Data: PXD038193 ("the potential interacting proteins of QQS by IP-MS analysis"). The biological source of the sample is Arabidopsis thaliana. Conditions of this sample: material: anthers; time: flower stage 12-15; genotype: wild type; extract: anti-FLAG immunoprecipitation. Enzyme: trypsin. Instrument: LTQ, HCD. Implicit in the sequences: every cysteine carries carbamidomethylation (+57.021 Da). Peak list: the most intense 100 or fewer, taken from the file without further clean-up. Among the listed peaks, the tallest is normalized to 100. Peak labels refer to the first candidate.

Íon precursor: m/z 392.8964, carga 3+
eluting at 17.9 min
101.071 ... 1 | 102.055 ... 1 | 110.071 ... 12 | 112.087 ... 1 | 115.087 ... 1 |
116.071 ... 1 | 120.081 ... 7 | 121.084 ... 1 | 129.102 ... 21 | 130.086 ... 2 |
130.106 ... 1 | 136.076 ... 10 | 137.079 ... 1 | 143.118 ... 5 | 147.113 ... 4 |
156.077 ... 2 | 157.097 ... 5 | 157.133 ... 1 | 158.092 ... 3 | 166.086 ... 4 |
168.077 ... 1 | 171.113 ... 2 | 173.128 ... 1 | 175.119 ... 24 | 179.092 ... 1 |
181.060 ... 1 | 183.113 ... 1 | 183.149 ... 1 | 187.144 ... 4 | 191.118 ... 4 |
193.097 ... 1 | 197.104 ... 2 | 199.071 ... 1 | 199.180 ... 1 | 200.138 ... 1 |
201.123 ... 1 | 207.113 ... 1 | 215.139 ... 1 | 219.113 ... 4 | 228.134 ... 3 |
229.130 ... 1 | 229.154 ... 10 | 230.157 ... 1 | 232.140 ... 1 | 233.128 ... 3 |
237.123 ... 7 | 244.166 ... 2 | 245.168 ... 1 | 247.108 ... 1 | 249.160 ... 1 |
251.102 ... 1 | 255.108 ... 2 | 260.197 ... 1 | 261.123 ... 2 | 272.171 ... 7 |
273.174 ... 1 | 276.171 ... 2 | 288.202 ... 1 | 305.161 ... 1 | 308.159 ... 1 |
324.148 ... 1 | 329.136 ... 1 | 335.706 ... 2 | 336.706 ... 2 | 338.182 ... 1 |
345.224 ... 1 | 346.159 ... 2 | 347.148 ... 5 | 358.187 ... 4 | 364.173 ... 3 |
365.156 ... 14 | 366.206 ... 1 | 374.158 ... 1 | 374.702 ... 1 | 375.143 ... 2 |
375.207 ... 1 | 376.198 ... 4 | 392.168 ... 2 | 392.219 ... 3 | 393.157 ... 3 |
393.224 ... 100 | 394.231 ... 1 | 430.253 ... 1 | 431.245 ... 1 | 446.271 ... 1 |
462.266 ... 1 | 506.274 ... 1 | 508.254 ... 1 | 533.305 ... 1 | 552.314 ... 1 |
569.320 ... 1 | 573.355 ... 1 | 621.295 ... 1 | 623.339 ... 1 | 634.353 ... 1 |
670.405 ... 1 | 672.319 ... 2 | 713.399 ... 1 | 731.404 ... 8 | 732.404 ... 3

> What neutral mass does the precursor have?
Using (m/z − 1.00728) × 3, the mass is 1175.667 Da.

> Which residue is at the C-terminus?
Arginine (R).

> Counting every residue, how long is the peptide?
It contains 11 residues.

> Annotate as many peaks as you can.
175.119	y1
232.140	y2
345.224	y3
533.305	y5
634.353	y6
430.253	y8++
171.113	b2
446.271	b4
272.171	b5++
731.404	b7
366.206	b7++
158.092	y1-NH3
713.399	b7-H2O
143.118	a2
112.087	imm R-NH3
120.081	imm F
121.084	imm F M+1
732.404	b7 M+1

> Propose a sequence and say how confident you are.
* VAFKPTSTIGR | 99%

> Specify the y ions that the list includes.
y1, y2, y3, y5, y6 and y8.

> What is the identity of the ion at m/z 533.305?
Assignment for m/z 533.305: y5, i.e. the last 5 residues (STIGR), charge 1+.

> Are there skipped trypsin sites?
No missed sites.